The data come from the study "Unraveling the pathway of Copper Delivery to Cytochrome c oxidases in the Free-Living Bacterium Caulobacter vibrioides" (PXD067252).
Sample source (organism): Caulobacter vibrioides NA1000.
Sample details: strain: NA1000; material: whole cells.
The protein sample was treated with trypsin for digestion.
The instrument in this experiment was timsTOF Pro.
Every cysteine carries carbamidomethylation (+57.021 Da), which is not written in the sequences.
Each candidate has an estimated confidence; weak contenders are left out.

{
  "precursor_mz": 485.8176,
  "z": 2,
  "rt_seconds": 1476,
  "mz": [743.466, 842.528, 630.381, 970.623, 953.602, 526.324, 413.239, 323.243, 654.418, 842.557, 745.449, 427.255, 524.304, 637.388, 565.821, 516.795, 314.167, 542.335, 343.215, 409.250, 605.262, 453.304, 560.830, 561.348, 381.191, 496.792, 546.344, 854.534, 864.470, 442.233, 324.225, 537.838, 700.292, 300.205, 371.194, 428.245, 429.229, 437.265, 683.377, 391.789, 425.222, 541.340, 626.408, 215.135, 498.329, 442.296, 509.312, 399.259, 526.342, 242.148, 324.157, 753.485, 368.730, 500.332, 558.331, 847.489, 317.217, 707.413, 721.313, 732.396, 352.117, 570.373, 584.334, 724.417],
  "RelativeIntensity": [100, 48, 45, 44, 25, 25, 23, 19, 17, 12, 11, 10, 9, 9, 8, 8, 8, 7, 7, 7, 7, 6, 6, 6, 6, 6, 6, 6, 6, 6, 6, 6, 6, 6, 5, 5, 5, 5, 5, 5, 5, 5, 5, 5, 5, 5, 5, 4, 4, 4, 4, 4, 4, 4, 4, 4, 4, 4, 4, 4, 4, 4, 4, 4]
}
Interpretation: KVIAELVAK
Confidence: 99%
Competing matches: none
Formula: C45H83N11O12
Monoisotopic mass: 969.6223 Da
Intensity explained: 52%
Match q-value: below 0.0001
Source protein: Haloalkane dehalogenase (dhmA, B8H3S9)
Protein positions: 64-72
Protein's organism: Caulobacter vibrioides
Neutral mass: 969.621 Da
Order taken from the database: A4-L6, A8-K9
What each peak is: {"y7": 743.466, "y8": 842.528, "y6": 630.381, "p": 970.623, "int(VIAE)": 413.239, "b3-H2O": 323.243, "b6": 654.418, "int(IAEL)": 427.255, "b5-NH3": 524.304, "b6-NH3": 637.388, "b3-NH3": 324.225, "b7": 753.485, "b7-NH3(2+)": 368.730, "y3": 317.217}